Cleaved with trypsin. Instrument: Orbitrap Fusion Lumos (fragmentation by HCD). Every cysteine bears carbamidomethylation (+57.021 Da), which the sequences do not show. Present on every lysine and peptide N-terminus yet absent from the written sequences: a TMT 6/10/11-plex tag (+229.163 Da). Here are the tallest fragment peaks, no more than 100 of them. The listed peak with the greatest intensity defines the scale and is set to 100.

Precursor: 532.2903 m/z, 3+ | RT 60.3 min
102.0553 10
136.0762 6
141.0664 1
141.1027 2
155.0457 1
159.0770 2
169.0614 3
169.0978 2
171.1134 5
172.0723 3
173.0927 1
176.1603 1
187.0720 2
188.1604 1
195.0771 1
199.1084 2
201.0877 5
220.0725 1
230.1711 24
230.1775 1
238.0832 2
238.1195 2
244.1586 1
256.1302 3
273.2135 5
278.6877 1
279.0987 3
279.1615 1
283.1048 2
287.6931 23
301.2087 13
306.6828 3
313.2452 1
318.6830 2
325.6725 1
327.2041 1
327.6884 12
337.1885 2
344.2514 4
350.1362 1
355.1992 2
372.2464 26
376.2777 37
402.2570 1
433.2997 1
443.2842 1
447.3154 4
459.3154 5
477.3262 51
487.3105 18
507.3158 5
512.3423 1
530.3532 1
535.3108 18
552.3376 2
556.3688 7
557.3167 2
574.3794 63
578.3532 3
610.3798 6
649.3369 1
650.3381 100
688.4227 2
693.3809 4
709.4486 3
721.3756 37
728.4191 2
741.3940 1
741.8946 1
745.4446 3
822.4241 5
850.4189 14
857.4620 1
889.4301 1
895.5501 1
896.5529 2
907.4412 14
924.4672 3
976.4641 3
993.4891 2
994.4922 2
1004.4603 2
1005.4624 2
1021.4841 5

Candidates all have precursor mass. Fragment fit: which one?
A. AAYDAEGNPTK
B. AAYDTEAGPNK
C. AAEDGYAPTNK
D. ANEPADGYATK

It is A, AAYDAEGNPTK.

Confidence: near certain, 99%
Fragment annotation:
  650.3381 b4
  574.3794 y3
  477.3262 y2
  721.3756 b5
  376.2777 y1
  372.2464 b2
  230.1711 intact tag
  287.6931 y3^2
  535.3108 b3
  850.4189 b6
  907.4412 b7
  301.2087 b1
  102.0553 immonium E
  556.3688 y3-H2O
  136.0762 immonium Y
  459.3154 y2-H2O
  822.4241 a6
  171.1134 PT-CO internal
  1021.4841 b8
  201.0877 AE internal
  507.3158 a3
  273.2135 a1
  344.2514 a2
  693.3809 a5
  279.0987 YD internal
  172.0723 GN internal
  745.4446 y5
  688.4227 y4
  994.4922 a8 13C
  993.4891 a8
  199.1084 PT internal
  728.4191 y5-NH3
  187.0720 DA internal
  159.0770 DA-CO internal
  1005.4624 b8-NH3 13C
  1004.4603 b8-NH3
  278.6877 y3-H2O^2
  889.4301 b7-H2O
  857.4620 y6-NH3
  350.1362 AYD internal
  173.0927 AE-CO internal